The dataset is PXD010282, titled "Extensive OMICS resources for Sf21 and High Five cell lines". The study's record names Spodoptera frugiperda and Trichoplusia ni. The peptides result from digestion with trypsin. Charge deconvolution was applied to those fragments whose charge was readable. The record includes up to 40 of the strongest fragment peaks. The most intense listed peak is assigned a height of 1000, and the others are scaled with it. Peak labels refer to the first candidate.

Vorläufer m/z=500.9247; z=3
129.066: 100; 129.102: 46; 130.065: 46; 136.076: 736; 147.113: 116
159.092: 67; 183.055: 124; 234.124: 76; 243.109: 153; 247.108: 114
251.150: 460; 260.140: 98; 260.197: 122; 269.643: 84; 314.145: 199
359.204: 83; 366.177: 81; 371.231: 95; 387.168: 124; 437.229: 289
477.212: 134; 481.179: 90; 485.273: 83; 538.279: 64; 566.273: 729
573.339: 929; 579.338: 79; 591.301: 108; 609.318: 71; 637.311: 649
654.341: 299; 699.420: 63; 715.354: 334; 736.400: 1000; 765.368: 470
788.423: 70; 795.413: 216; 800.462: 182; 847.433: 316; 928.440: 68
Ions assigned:
* 147.113 = y1 +K
* 260.197 = y2 +I
* 573.339 = y5 +ANQ
* 736.400 = y6 +Y
* 251.150 = b2 +LH
* 437.229 = b3 +W
* 566.273 = b4 +E
* 637.311 = b5 +A
* 765.368 = b6 +Q
* 928.440 = b7 +Y
* 129.102 = y1-H2O
* 371.231 = y3-NH3
* 485.273 = y4-NH3
* 847.433 = y7-NH3
* 538.279 = a4
* 609.318 = a5
* 243.109 = NQ internal
* 314.145 = ANQ internal
* 387.168 = WEA internal
* 477.212 = QYAN internal
* 136.076 = imm. Y
* 159.092 = imm. W
ID: LHWEAQYANQIK
How sure: high, 99%
Modified residues: none
Elemental formula: C69H101N19O19
Calculated mass: 1499.7521 Da
Explained intensity: 75%
Cleavages seen: 8 of 11
Protein match: E1 ubiquitin-activating enzyme (LOC113501820, A0A7E5WEQ8)
Species: Trichoplusia ni
Neutral mass: 1499.752 Da
Order taken from the database: L1-H2, A8-Q10